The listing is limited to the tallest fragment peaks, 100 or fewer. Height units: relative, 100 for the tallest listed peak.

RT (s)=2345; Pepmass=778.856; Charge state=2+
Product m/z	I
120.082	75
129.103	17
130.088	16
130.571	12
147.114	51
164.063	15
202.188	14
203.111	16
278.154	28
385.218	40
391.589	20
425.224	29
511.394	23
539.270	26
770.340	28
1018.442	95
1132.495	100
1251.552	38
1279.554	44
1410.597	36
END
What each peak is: y1 at 147.114 | y2 at 278.154 | y3 at 425.224 | y4 at 539.270 | b3 at 385.218 | b9 at 1018.442 | b10 at 1132.495 | b11 at 1279.554 | b12 at 1410.597 | y1-H2O at 129.103 | y1-NH3 at 130.088 | p-NH3++ at 770.340 | imm(F) at 120.082
Putative peptide: RLDENTSSDNFMK, good
Chemical formula: C63H101N19O25S | Calculated mass: 1555.6937 Da | Bonds covered: 5 of 12 | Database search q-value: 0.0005 | Residues the ladder does not order: R1-D3, E4-D9

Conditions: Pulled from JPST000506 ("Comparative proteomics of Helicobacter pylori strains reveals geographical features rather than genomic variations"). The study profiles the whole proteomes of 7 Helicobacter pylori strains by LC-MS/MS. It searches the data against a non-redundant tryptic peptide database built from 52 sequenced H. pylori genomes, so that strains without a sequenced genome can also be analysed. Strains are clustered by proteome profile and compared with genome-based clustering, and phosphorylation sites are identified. Conditions of this sample: organism: Helicobacter pylori. Proteolytic enzyme: trypsin.